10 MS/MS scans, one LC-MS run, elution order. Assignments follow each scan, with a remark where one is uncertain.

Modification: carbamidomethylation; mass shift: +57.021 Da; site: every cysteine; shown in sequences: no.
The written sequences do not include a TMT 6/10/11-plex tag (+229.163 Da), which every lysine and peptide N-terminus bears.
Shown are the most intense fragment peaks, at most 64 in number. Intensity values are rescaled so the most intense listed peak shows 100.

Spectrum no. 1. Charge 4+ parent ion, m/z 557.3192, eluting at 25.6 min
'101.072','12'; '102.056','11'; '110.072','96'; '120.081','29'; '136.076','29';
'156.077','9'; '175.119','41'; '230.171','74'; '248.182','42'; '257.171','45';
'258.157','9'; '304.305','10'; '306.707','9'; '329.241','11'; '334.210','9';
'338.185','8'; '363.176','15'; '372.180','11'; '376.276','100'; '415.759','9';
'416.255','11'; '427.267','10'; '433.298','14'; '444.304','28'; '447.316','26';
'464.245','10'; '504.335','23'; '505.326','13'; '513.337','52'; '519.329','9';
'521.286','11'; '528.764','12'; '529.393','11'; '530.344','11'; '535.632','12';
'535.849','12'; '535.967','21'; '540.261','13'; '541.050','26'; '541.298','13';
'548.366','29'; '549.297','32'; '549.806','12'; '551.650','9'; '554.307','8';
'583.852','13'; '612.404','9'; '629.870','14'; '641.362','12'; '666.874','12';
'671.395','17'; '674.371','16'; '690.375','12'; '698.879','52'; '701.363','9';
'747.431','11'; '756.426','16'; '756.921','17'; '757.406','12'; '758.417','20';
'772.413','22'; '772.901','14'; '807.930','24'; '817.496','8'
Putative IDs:
* KHEALEN[+0.9840]DFAVHK	0.98
PTMs: deamidation on N7
Precursor error: +2.9 ppm
Share of listed intensity explained: 44%
Taxon: Rattus norvegicus
Fragment assignments: 376.276 [y(1)], 513.337 [y(2)], 257.171 [y(2)++], 612.404 [y(3)], 306.707 [y(3)++], 415.759 [y(5)++], 427.267 [b(3)++], 519.329 [b(5)++], 583.852 [b(6)++], 641.362 [b(7)++], 698.879 [b(8)++], 772.413 [b(9)++], 807.930 [b(10)++], 102.056 [E immonium], 110.072 [H immonium], 120.081 [F immonium], 230.171 [whole tag]

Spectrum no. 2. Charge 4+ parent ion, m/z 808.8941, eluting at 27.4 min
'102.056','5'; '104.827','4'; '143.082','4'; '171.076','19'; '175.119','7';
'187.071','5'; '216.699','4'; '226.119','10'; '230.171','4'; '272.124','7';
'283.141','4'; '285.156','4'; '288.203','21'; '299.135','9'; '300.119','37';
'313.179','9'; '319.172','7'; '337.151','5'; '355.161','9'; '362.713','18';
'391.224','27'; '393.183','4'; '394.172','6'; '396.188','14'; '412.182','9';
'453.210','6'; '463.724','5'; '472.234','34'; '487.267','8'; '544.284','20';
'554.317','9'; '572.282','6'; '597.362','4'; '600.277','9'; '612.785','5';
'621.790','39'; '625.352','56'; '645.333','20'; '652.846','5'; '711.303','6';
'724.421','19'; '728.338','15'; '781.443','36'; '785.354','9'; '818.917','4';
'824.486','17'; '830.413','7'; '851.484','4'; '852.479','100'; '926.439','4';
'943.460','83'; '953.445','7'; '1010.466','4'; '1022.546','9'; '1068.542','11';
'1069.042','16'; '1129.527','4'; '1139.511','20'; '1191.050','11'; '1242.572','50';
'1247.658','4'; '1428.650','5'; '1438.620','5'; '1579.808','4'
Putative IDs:
* GPP[+15.9949]GAVGAP[+15.9949]GPQGFQGPAGEP[+15.9949]GEP[+15.9949]GQTGPAGSR	0.70
Fragment assignments: 175.119 [y(1)], 319.172 [y(3)], 487.267 [y(5)], 544.284 [y(6)], 645.333 [y(7)], 830.413 [y(9)], 943.460 [y(10)], 472.234 [y(10)++], 1129.527 [y(12)], 1242.572 [y(13)], 621.790 [y(13)++], 1428.650 [y(15)], 1191.050 [y(25)++], 554.317 [b(4)], 625.352 [b(5)], 724.421 [b(6)], 781.443 [b(7)], 852.479 [b(8)], 1022.546 [b(10)], 1247.658 [b(12)], 1579.808 [b(15)], 926.439 [y(10)-NH3], 463.724 [y(10)-NH3++], 612.785 [y(13)-H2O++], 824.486 [a(8)], 143.082 [P[+15.9949]G-CO internal], 171.076 [P[+15.9949]G internal], 187.071 [GE internal], 226.119 [PQ internal], 283.141 [GPQ internal], 285.156 [GAVG internal], 299.135 [P[+15.9949]GQ internal], 300.119 [GEP[+15.9949] internal], 355.161 [PAGE internal], 396.188 [P[+15.9949]GPQ internal], 453.210 [P[+15.9949]GPQG internal], 600.277 [P[+15.9949]GPQGF internal], 102.056 [E immonium], 230.171 [whole tag]

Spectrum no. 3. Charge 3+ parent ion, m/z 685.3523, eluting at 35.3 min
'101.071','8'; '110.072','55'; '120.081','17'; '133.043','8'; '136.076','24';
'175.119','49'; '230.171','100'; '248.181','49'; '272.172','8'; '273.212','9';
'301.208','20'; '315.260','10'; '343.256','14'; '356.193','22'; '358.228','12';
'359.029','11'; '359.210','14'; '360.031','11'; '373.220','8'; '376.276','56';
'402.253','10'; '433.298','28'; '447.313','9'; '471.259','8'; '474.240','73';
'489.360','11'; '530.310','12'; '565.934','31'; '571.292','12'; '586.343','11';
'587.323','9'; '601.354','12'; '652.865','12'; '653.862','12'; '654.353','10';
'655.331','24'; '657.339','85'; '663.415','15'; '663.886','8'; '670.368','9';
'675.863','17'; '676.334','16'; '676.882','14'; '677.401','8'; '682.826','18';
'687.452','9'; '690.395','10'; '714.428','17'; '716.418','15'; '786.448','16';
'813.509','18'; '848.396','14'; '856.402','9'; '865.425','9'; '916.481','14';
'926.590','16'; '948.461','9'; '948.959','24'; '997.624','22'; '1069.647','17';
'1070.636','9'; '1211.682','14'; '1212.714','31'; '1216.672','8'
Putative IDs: none found

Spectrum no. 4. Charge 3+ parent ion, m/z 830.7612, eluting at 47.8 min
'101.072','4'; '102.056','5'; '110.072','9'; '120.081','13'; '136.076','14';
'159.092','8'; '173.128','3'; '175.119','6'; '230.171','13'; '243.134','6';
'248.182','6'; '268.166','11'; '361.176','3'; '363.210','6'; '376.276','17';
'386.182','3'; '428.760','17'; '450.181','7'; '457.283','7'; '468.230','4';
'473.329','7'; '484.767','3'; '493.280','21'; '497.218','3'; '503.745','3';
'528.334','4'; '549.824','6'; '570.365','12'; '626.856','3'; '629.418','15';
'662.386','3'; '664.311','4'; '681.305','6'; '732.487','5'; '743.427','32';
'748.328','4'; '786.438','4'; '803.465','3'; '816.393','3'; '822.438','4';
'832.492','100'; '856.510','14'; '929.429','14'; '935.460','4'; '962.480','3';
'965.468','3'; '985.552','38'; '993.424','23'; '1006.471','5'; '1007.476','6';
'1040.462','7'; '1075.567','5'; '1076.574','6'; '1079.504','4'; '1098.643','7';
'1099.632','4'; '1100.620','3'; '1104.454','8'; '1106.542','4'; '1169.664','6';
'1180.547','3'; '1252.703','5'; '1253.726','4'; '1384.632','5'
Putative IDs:
* LNATNIELATVQPGQNFHM[+15.9949]F	0.80
* LNATNIELATVQP[+15.9949]GQNFHMF	0.10
These differ only in where the modification sits.
Taxon: Rattus norvegicus
Fragment assignments (best match): 450.181 [y(3)], 993.424 [y(8)], 497.218 [y(8)++], 528.334 [b(3)], 743.427 [b(5)], 856.510 [b(6)], 985.552 [b(7)], 1098.643 [b(8)], 1169.664 [b(9)], 386.182 [y(3)-CH4SO], 929.429 [y(8)-CH4SO], 1104.454 [y(9)-NH3], 1252.703 [b(10)-H2O], 101.072 [Q immonium], 102.056 [E immonium], 110.072 [H immonium], 120.081 [F immonium], 230.171 [whole tag]

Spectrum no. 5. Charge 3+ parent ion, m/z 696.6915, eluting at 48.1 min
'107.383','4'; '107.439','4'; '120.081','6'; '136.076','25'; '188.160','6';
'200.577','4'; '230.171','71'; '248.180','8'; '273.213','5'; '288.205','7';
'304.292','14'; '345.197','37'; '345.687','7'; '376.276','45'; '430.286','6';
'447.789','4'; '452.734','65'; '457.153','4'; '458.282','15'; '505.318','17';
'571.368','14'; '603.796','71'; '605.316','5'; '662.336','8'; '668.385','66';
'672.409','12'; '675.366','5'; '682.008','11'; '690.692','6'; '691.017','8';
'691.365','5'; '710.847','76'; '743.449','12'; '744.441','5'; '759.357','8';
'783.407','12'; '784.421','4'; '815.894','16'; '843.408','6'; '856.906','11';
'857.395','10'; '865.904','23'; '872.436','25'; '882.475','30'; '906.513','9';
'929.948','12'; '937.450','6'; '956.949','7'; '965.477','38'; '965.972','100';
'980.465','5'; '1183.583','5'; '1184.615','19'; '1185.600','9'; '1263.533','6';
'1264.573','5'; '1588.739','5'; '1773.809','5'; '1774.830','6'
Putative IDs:
* DLLTAYYDVDYEK + a sodium ion in place of a proton (+21.982 Da) (site open)	0.90
Taxon: Rattus norvegicus
Fragment assignments: 376.276 [y(1)], 505.318 [y(2)], 668.385 [y(3)], 783.407 [y(4)], 882.475 [y(5)], 759.357 [y(10)++], 815.894 [y(11)++], 872.436 [y(12)++], 345.197 [b(1)], 458.282 [b(2)], 571.368 [b(3)], 672.409 [b(4)], 743.449 [b(5)], 906.513 [b(6)], 430.286 [a(2)], 690.692 [parent-H2O+++], 691.017 [parent-NH3+++], 136.076 [Y immonium], 230.171 [whole tag]

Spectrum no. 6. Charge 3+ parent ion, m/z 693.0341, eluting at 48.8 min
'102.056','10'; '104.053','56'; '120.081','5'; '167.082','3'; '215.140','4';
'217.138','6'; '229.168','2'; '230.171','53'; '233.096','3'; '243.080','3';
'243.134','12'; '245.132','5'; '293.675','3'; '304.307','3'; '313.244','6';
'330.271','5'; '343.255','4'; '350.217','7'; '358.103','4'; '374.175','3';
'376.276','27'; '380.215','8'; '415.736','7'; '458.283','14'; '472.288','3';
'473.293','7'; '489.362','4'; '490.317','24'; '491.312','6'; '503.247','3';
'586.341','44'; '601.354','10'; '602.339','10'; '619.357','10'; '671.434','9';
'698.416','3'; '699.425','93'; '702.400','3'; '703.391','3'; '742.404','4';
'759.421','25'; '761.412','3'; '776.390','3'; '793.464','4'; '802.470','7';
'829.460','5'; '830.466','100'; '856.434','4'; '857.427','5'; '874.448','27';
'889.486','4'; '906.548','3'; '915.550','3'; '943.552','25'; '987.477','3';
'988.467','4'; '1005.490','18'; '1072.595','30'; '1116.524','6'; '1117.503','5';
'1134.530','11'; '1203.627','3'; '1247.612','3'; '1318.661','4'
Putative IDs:
* IDQLMIEMDGT[-18.0106]ENK	0.90
PTMs: dehydration on T11
Precursor error: +8.1 ppm
Share of listed intensity explained: 88%
Fragment assignments: 376.276 [y(1)], 490.317 [y(2)], 619.357 [y(3)], 702.400 [y(4)], 759.421 [y(5)], 380.215 [y(5)++], 874.448 [y(6)], 1005.490 [y(7)], 503.247 [y(7)++], 1134.530 [y(8)], 1247.612 [y(9)], 343.255 [b(1)], 458.283 [b(2)], 586.341 [b(3)], 699.425 [b(4)], 830.466 [b(5)], 943.552 [b(6)], 1072.595 [b(7)], 1203.627 [b(8)], 1318.661 [b(9)], 473.293 [y(2)-NH3], 601.354 [y(3)-H2O], 602.339 [y(3)-NH3], 856.434 [y(6)-H2O], 857.427 [y(6)-NH3], 987.477 [y(7)-H2O], 988.467 [y(7)-NH3], 1116.524 [y(8)-H2O], 1117.503 [y(8)-NH3], 671.434 [a(4)], 802.470 [a(5)], 915.550 [a(6)], 215.140 [IE-CO internal], 217.138 [LM-CO internal], 243.134 [IE internal], 245.132 [LM internal], 374.175 [MIE internal], 102.056 [E immonium], 104.053 [M immonium], 230.171 [whole tag]

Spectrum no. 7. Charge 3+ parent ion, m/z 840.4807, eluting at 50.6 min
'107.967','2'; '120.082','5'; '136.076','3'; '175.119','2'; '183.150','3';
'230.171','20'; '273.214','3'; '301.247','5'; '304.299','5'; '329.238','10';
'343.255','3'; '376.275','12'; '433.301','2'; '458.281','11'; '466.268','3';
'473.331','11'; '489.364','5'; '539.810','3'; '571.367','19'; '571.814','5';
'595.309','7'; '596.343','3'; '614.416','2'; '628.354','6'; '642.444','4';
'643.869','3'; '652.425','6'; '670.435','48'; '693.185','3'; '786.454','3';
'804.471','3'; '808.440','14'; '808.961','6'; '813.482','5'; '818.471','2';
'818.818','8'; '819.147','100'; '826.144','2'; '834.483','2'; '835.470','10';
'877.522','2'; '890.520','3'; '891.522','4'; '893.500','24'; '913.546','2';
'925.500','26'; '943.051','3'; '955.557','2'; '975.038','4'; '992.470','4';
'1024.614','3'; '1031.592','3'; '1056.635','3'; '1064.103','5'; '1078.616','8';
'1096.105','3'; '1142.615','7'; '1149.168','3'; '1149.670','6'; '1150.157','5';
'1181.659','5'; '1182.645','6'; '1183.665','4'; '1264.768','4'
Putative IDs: unidentified

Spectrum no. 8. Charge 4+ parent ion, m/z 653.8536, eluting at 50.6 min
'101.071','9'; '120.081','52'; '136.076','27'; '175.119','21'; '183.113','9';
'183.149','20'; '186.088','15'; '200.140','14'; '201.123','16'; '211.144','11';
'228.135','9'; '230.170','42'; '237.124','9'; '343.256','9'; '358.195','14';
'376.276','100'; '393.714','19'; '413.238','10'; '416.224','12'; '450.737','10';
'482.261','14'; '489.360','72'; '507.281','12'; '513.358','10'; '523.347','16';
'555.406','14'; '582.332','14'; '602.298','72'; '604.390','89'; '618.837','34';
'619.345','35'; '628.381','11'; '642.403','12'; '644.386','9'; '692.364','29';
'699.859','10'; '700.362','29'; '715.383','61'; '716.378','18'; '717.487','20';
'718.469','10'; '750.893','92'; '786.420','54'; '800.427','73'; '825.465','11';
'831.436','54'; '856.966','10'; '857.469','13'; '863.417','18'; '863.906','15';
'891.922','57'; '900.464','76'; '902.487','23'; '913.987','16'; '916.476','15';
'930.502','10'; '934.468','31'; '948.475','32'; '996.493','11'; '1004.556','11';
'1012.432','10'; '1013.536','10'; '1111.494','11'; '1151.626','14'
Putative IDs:
* EENIANIVTYPDDGLIDLK and a sodium ion in place of a proton (+21.982 Da), position not fixed by the fragments	0.90
Fragment assignments: 376.276 [y(1)], 489.360 [y(2)], 604.390 [y(3)], 618.837 [y(9)++], 700.362 [y(10)++], 750.893 [y(11)++], 800.427 [y(12)++], 856.966 [y(13)++], 913.987 [y(14)++], 602.298 [b(3)], 715.383 [b(4)], 786.420 [b(5)], 900.464 [b(6)], 183.113 [VT-H2O internal], 186.088 [AN internal], 200.140 [NI-CO internal], 201.123 [VT internal], 228.135 [NI internal], 136.076 [Y immonium], 230.170 [whole tag], 619.345 [y(9)++ isotope], 857.469 [y(13)++ isotope]

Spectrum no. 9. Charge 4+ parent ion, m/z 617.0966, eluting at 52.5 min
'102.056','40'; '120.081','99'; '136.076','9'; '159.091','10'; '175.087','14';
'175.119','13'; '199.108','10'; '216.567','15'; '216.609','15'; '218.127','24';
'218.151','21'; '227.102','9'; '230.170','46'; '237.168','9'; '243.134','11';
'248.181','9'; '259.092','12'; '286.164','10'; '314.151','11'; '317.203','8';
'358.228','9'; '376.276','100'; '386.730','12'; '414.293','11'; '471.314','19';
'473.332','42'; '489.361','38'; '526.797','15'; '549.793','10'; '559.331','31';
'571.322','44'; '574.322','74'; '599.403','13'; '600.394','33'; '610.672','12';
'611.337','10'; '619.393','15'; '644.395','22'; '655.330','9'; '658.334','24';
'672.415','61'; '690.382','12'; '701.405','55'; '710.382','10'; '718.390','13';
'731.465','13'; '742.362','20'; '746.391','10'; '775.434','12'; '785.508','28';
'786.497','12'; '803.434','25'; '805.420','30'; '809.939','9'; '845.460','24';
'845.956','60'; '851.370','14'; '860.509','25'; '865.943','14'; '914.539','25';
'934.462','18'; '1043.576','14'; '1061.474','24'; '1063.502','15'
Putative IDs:
* QLFLEPEVLDPESVELK and a sodium ion in place of a proton (+21.982 Da), position not fixed by the fragments	0.40
Fragment assignments: 376.276 [y(1)], 489.361 [y(2)], 690.382 [y(10)++], 803.434 [y(12)++], 358.228 [b(1)], 471.314 [b(2)], 731.465 [b(4)], 860.509 [b(5)], 600.394 [y(3)-H2O], 786.497 [y(5)-H2O], 746.391 [y(11)-NH3++], 655.330 [PESVEL internal], 102.056 [E immonium], 120.081 [F immonium], 230.170 [whole tag]

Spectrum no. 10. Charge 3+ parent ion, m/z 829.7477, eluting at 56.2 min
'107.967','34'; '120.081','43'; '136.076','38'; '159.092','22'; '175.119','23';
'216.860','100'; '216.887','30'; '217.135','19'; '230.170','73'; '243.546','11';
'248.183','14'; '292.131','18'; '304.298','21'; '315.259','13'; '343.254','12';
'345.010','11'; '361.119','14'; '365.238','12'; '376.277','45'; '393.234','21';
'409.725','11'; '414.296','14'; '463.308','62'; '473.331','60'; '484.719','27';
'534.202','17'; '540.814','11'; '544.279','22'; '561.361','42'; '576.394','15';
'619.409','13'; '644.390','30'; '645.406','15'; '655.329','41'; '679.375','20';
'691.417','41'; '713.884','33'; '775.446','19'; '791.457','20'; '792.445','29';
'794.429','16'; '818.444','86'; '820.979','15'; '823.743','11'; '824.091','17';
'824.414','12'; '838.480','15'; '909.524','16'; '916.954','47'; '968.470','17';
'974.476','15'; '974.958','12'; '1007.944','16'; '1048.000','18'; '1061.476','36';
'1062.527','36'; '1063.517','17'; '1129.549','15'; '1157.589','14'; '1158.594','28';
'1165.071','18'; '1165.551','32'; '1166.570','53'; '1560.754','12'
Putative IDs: no confident match

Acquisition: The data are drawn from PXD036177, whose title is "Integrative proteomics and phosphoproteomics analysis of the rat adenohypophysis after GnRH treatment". The specimen is from Rattus norvegicus. Conditions of this sample: material: adenohypophysis; multiplexed conditions: negative control and GnRH (gonadorelin) treated. Digestion protease: trypsin. MS instrument: Q Exactive HF | fragmentation: HCD.